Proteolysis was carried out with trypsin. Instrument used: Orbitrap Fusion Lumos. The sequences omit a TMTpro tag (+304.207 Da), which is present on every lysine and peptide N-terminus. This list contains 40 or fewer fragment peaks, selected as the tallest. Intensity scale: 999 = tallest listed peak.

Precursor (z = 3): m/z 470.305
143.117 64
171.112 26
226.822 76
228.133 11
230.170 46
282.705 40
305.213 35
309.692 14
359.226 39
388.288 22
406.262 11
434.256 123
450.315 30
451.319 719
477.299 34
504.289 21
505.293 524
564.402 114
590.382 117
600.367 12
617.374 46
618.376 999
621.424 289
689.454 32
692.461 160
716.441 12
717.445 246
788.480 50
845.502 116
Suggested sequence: EALVAGLK
Certainty: confident, 99%
Monoisotopic mass: 1407.8946 Da | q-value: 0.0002 | Neutral mass: 1407.893 Da | Order not shown by the fragments: none
Explained peaks: 451.319 = y1, 564.402 = y2, 282.705 = y2²⁺, 621.424 = y3, 692.461 = y4, 434.256 = b1, 505.293 = b2, 618.376 = b3, 717.445 = b4, 788.480 = b5, 845.502 = b6, 600.367 = b3-H2O, 406.262 = a1, 477.299 = a2, 590.382 = a3, 689.454 = a4, 143.117 = internal-VA-CO, 171.112 = internal-VA, 228.133 = internal-VAG, 305.213 = cleaved tag